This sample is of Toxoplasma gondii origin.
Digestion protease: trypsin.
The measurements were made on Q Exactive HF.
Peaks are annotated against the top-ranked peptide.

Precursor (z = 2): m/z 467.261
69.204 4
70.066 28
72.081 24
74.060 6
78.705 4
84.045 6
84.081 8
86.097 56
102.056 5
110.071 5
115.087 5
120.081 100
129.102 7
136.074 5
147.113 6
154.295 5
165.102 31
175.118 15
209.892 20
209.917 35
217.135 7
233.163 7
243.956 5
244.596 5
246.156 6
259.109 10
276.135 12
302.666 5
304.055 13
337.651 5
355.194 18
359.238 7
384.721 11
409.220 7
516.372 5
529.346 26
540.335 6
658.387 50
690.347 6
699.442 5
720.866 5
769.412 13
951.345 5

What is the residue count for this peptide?
8 residues long.

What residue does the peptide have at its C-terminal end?
Residue: arginine (R).

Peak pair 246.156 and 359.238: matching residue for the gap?
The separation is 113.082, consistent with leucine or isoleucine (L/I) at residue mass 113.084.

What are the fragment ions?
84.045: E-H2O immonium
86.097: L/I immonium
102.056: E immonium
120.081: F immonium
175.118: y1+
246.156: y2+
259.109: b2-NH3+
276.135: b2+
359.238: y3+
384.721: y7-H2O++
529.346: y5+
658.387: y6+
769.412: y7-NH3+

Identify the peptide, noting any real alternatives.
FQEGLIAR
How sure: very high, 99%
Lower-ranked matches: nothing close

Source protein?
ribose-phosphate diphosphokinase (TGME49_220100, S8F5K6), residues 415 to 422.

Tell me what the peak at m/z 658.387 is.
m/z 658.387 is due to y6+, that is, the last 6 residues (EGLIAR), charge 1+.